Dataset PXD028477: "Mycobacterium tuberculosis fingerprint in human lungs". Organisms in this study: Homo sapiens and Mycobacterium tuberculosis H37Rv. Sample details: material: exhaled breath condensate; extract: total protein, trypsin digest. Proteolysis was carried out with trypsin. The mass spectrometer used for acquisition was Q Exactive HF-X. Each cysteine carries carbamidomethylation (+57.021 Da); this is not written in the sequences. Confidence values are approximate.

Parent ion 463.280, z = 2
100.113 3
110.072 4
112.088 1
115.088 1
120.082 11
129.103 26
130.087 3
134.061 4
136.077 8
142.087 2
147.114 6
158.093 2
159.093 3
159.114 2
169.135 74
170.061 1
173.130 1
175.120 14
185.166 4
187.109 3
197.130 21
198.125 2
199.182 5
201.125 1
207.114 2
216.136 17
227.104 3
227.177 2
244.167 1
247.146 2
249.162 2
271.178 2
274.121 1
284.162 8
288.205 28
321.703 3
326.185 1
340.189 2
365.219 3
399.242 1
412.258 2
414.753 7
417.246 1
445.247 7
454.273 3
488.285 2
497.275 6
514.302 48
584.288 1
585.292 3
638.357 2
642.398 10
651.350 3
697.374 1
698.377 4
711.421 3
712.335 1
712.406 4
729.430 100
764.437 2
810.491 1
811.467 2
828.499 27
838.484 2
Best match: PVSKPEIR
How sure: 99%
Next best: -
Modifications: none
Theoretical neutral mass: 924.5393 Da
Matched intensity: 77%
Backbone bonds with an ion: 7 of 7
Protein's organism: Homo sapiens
Precursor neutral mass: 924.545 Da
Cleavage: one end was not made by the enzyme
Stretches of unproven order: none
Fragment ions:
100.113 3 ?
110.072 4 ?
112.088 1 imm. R-NH3
115.088 1 ?
120.082 11 ?
129.103 26 ?
130.087 3 ?
134.061 4 ?
136.077 8 ?
142.087 2 ?
147.114 6 ?
158.093 2 y1-NH3
159.093 3 ?
159.114 2 int(VS-CO)
169.135 74 a2
170.061 1 ?
173.130 1 ?
175.120 14 y1
185.166 4 ?
187.109 3 int(VS)
197.130 21 b2
198.125 2 int(SK-H2O)
199.182 5 ?
201.125 1 ?
207.114 2 ?
216.136 17 int(SK)
227.104 3 int(PE)
227.177 2 ?
244.167 1 ?
247.146 2 ?
249.162 2 ?
271.178 2 y2-NH3
274.121 1 ?
284.162 8 b3
288.205 28 y2
321.703 3 y5^2+
326.185 1 ?
340.189 2 int(PEI)
365.219 3 y6^2+
399.242 1 y3-H2O
412.258 2 b4
414.753 7 y7^2+
417.246 1 y3
445.247 7 ?
454.273 3 precursor-H2O^2+
488.285 2 ?
497.275 6 y4-NH3
514.302 48 y4
584.288 1 ?
585.292 3 ?
638.357 2 b6
642.398 10 y5
651.350 3 ?
697.374 1 ?
698.377 4 ?
711.421 3 y6-H2O
712.335 1 ?
712.406 4 y6-NH3
729.430 100 y6
764.437 2 ?
810.491 1 y7-H2O
811.467 2 y7-NH3
828.499 27 y7
838.484 2 ?